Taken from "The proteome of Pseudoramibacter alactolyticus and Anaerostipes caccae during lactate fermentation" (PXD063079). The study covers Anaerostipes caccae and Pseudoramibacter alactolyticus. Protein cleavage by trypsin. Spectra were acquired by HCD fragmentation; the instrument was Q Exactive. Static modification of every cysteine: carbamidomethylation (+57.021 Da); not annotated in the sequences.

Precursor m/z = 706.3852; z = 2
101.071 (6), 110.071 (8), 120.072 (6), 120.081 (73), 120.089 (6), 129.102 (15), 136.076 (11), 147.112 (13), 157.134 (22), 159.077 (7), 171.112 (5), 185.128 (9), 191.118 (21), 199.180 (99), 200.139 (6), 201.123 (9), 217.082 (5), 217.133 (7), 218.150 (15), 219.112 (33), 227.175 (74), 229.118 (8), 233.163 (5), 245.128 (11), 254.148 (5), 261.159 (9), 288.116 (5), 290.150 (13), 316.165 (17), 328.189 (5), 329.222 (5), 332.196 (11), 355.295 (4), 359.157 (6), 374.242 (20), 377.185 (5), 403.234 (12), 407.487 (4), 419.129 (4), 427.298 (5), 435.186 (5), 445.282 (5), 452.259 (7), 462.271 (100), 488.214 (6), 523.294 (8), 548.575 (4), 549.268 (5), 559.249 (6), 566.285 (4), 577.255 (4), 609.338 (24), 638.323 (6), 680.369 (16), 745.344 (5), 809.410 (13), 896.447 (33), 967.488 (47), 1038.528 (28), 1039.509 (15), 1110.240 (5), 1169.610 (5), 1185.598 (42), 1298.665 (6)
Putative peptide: ILFAASEAFPFAK (99%)
Molecular formula: C70H102N14O17; Theoretical neutral mass: 1410.7547 Da; Bond coverage: 11 of 12; Taxon: Pseudoramibacter alactolyticus; Precursor neutral mass: 1410.756 Da; Stretches of unproven order: P10-F11
Assignments: 147.112 is y1, 218.150 is y2, 462.271 is y4, 609.338 is y5, 680.369 is y6, 809.410 is y7, 896.447 is y8, 967.488 is y9, 1038.528 is y10, 1185.598 is y11, 1298.665 is y12, 227.175 is b2, 374.242 is b3, 445.282 is b4, 129.102 is y1-H2O, 200.139 is y2-H2O, 201.123 is y2-NH3, 199.180 is a2, 159.077 is int(AS), 191.118 is int(FA-CO), 217.082 is int(SE), 217.133 is int(FP-CO), 219.112 is int(FA), 233.163 is int(LF-CO), 245.128 is int(FP), 261.159 is int(LF), 288.116 is int(ASE), 290.150 is int(FAA), 316.165 is int(AFP), 332.196 is int(LFA), 359.157 is int(AASE), 403.234 is int(LFAA), 435.186 is int(SEAF), 120.081 is imm(F)